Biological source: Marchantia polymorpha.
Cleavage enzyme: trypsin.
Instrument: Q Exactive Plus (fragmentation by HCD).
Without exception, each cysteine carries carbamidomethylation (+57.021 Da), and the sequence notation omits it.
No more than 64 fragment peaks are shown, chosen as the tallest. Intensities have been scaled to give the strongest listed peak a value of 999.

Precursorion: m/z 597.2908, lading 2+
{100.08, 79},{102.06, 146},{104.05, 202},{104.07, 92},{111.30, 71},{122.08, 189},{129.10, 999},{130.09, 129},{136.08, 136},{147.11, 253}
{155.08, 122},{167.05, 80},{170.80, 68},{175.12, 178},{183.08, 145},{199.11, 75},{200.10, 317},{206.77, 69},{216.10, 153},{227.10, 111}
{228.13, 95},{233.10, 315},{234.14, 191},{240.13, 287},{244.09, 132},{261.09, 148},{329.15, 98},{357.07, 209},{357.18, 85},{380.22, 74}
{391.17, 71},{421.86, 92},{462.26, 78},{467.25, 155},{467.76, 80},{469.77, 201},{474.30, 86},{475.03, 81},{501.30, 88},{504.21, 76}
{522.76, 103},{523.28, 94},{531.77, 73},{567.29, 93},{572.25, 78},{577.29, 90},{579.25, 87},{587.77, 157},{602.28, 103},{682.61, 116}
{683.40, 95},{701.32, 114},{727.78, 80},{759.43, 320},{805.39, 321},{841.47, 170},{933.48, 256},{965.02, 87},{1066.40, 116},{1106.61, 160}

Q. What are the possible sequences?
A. MEKDIDEVSK
Match probability: 99%

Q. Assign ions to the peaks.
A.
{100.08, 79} none,{102.06, 146} immonium E,{104.05, 202} immonium M,{104.07, 92} none,{111.30, 71} none,{122.08, 189} none,{129.10, 999} y1-H2O,{130.09, 129} y1-NH3,{136.08, 136} none,{147.11, 253} y1
{155.08, 122} none,{167.05, 80} none,{170.80, 68} none,{175.12, 178} none,{183.08, 145} none,{199.11, 75} none,{200.10, 317} none,{206.77, 69} none,{216.10, 153} none,{227.10, 111} none
{228.13, 95} none,{233.10, 315} a2,{234.14, 191} y2,{240.13, 287} none,{244.09, 132} none,{261.09, 148} b2,{329.15, 98} none,{357.07, 209} none,{357.18, 85} none,{380.22, 74} none
{391.17, 71} none,{421.86, 92} none,{462.26, 78} y4,{467.25, 155} y8++,{467.76, 80} none,{469.77, 201} none,{474.30, 86} none,{475.03, 81} none,{501.30, 88} none,{504.21, 76} b4
{522.76, 103} y9-H2O++,{523.28, 94} none,{531.77, 73} y9++,{567.29, 93} none,{572.25, 78} none,{577.29, 90} y5,{579.25, 87} none,{587.77, 157} none,{602.28, 103} none,{682.61, 116} none
{683.40, 95} none,{701.32, 114} none,{727.78, 80} none,{759.43, 320} none,{805.39, 321} y7,{841.47, 170} none,{933.48, 256} y8,{965.02, 87} none,{1066.40, 116} none,{1106.61, 160} none